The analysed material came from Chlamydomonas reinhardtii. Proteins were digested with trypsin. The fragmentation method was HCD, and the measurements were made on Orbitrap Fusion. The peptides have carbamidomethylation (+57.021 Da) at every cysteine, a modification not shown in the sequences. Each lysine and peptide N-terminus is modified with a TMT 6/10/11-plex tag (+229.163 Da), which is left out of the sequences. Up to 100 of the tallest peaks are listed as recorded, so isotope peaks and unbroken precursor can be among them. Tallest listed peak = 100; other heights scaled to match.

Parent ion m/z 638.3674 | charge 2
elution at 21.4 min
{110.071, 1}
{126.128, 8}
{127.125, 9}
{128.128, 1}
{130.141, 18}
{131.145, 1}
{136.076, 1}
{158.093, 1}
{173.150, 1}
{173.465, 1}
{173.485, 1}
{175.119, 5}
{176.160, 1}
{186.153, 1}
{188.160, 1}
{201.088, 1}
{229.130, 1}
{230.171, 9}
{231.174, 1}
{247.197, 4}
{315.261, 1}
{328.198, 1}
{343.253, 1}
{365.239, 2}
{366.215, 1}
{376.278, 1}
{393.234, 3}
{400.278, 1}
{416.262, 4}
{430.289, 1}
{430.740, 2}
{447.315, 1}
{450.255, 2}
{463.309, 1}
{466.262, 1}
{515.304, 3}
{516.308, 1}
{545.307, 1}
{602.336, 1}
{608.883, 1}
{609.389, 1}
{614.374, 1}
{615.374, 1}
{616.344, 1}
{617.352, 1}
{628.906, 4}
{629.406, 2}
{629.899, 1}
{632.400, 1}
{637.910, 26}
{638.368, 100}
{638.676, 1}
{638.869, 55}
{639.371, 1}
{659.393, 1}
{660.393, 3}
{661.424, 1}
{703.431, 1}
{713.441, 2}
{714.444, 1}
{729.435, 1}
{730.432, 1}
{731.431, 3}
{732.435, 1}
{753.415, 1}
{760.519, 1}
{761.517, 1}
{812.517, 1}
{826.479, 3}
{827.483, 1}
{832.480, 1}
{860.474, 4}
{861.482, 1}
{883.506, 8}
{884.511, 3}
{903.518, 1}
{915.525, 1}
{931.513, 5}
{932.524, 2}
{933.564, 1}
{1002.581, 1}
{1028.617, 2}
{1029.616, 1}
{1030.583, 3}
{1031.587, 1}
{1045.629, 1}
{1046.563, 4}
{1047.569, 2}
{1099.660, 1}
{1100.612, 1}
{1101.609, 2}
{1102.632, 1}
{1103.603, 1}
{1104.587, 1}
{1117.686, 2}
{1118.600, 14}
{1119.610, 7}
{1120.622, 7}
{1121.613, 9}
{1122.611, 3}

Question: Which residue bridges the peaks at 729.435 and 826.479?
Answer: With a residue mass of 97.053, proline (P) matches the gap of 97.044.

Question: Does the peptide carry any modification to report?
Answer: Negative.

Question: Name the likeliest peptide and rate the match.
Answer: YGPLAEAVAR, 0.99

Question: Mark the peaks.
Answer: 175.119 y1, 416.262 y4, 545.307 y5, 616.344 y6, 729.435 y7, 826.479 y8, 883.506 y9, 393.234 b1, 450.255 b2, 660.393 b4, 731.431 b5, 860.474 b6, 931.513 b7, 1030.583 b8, 1101.609 b9, 158.093 y1-NH3, 229.130 y2-NH3, 328.198 y3-NH3, 365.239 a1, 632.400 a4, 703.431 a5, 832.480 a6, 903.518 a7, 1002.581 a8, 638.368 p^2, 136.076 imm. Y, 230.171 cleaved tag, 126.128 reporter ion, 127.125 reporter ion, 128.128 reporter ion, 130.141 reporter ion, 131.145 reporter ion, 231.174 cleaved tag 13C, 638.869 p^2 13C, 639.371 p^2 13C2, 730.432 y7 13C, 732.435 b5 13C, 827.483 y8 13C, 861.482 b6 13C, 884.511 y9 13C, 932.524 b7 13C, 1031.587 b8 13C

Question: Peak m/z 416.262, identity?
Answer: The ion y4 gives the peak at m/z 416.262; it corresponds to the last 4 residues (AVAR), charge 1+.